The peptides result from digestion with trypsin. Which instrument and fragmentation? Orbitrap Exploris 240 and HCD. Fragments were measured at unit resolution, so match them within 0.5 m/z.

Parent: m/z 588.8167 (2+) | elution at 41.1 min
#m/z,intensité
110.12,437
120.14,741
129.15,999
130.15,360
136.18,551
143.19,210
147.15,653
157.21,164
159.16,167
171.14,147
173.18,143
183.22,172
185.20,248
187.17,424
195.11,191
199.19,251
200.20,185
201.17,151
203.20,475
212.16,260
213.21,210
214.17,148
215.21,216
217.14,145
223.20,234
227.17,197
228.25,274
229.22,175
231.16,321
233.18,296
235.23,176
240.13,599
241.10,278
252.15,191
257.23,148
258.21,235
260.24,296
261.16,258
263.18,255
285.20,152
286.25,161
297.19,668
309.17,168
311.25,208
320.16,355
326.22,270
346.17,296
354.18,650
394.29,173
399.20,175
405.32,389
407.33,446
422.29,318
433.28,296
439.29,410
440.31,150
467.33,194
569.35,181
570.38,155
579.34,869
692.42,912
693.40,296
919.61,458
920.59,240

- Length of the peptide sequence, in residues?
  The peptide has 11 residues.

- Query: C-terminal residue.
  K (lysine).

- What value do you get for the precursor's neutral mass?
  By the relation M = (m/z − 1.00728) × 2, M is 1175.619 Da.

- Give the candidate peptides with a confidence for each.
  EQGGILGDFIK
Match confidence: 99%

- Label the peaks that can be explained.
  120.14 imm(F)
129.15 y1-H2O
147.15 y1
240.13 b2-H2O
258.21 b2
260.24 y2
297.19 b3-H2O
354.18 b4-H2O
407.33 y3
467.33 b5-H2O
579.34 y5
692.42 y6
693.40 y6 M+1
919.61 y9
920.59 y9 M+1

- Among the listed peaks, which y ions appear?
  y1, y2, y3, y5, y6 and y9.

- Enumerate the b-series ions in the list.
  b2.